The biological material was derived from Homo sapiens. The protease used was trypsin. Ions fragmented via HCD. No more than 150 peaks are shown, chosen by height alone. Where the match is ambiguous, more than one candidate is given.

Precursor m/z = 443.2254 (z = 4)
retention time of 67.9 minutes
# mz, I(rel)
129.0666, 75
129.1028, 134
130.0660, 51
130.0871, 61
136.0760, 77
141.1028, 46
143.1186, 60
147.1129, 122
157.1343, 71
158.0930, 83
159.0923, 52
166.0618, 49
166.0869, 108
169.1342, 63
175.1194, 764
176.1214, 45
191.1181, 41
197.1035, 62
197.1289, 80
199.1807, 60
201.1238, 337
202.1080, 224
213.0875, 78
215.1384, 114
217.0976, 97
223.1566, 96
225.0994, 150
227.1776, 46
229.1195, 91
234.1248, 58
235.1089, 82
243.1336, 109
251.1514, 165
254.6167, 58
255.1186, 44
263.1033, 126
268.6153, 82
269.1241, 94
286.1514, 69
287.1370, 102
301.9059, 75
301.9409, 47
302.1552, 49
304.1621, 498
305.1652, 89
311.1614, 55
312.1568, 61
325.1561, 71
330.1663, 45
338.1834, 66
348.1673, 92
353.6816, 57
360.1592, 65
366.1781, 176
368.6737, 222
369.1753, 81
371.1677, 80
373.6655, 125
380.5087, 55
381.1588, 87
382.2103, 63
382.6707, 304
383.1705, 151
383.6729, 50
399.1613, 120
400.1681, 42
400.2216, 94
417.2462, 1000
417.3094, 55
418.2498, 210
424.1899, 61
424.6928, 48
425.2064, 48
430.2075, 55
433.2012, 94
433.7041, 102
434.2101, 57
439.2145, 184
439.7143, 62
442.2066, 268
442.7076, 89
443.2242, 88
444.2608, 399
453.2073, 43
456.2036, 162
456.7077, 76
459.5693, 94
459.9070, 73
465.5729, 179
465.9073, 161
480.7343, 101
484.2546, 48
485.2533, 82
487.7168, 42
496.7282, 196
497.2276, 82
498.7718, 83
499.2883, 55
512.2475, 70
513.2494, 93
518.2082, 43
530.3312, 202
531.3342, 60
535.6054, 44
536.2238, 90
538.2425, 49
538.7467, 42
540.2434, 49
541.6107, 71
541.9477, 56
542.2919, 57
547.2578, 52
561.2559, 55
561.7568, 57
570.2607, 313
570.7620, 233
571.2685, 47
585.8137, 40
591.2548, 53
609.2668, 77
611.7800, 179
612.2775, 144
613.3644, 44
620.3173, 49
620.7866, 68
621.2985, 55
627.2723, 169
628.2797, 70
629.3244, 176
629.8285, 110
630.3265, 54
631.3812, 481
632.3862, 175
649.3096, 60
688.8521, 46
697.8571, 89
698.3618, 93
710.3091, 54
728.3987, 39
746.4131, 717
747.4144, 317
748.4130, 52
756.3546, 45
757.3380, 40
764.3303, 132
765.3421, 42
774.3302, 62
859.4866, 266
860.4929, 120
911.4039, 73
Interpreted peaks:
  158.09 y1-NH3
  175.12 y1
  176.12 y1 13C
  197.10 internal HS-CO
  197.13 internal TL-H2O
  199.18 internal LL-CO
  201.12 internal DL-CO
  215.14 internal TL
  223.16 internal LH-CO
  225.10 internal HS
  227.18 internal LL
  229.12 internal DL
  235.11 a2
  243.13 internal LE
  251.15 internal LH
  263.10 b2
  286.15 y2-H2O
  287.14 y2-NH3
  304.16 y2
  305.17 y2 13C
  312.16 internal IDT-H2O
  330.17 internal IDT
  338.18 internal LHS
  366.18 internal DLH
  380.51 b10 3+
  399.16 internal HSSS
  400.17 internal HSSS 13C
  400.22 y3-NH3
  417.25 y3
  418.25 y3 13C
  443.22 precursor 4+
  453.21 internal DLHS
  456.20 b8 2+
  456.71 b8 2+ 13C
  465.57 y12 3+
  465.91 y12 3+ 13C
  485.25 a4
  498.77 y8 2+
  513.25 b4
  530.33 y4
  531.33 y4 13C
  541.61 y14 3+
  541.95 y14 3+ 13C
  542.29 y9 2+
  561.26 b10-H2O 2+
  561.76 b10-H2O 2+ 13C
  570.26 b10 2+
  570.76 b10 2+ 13C
  571.27 b10 2+ 13C2
  585.81 y10 2+
  611.78 b11-H2O 2+
  612.28 b11-H2O 2+ 13C
  613.36 y5-H2O
  620.32 y11-H2O 2+
  620.79 b11 2+
  629.32 y11 2+
  629.83 y11 2+ 13C
  630.33 y11 2+ 13C2
  631.38 y5
  632.39 y5 13C
  688.85 y12-H2O 2+
  697.86 y12 2+
  698.36 y12 2+ 13C
  728.40 y6-H2O
  746.41 y6
  747.41 y6 13C
  748.41 y6 13C2
  859.49 y7
  860.49 y7 13C
  911.40 b8
Sequences that fit: {"FDLHSSSHIDTLLER": 0.99}
Chemical formula: C77H120N22O26; Explained intensity: 60%; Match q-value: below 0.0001; Protein: Serine/threonine-protein phosphatase 6 regulatory subunit 3 (PPP6R3, Q5H9R7)